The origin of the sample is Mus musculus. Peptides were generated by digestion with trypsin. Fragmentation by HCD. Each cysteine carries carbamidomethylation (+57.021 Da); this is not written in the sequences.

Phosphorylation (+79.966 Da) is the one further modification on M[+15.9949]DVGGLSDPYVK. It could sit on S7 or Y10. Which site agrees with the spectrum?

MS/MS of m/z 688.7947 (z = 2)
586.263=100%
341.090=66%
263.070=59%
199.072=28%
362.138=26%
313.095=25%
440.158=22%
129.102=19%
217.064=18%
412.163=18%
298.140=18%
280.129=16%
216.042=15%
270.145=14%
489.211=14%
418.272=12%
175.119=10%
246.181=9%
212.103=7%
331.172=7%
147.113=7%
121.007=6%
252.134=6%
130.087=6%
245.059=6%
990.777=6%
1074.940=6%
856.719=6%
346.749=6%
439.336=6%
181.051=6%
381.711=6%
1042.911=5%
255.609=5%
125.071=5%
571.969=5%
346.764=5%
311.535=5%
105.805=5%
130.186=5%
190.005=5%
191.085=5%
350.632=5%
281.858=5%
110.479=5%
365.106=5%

The modification sits at Y10, so the peptide is M[+15.9949]DVGGLSDPY[+79.9663]VK. The ion evidence from y3 at 489.211 and y4 at 586.263 matches a modified Y10 and not a modification on S7.

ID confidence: 99%
Peak assignments:
586.26 → y4
263.07 → b2
199.07 → b2-CH4SO
362.14 → b3
440.16 → internal-PY[+79.9663]V
129.10 → y1-H2O
298.14 → b3-CH4SO
216.04 → Y(ph) immonium
489.21 → y3
246.18 → y2
147.11 → y1
130.09 → y1-NH3
245.06 → b2-H2O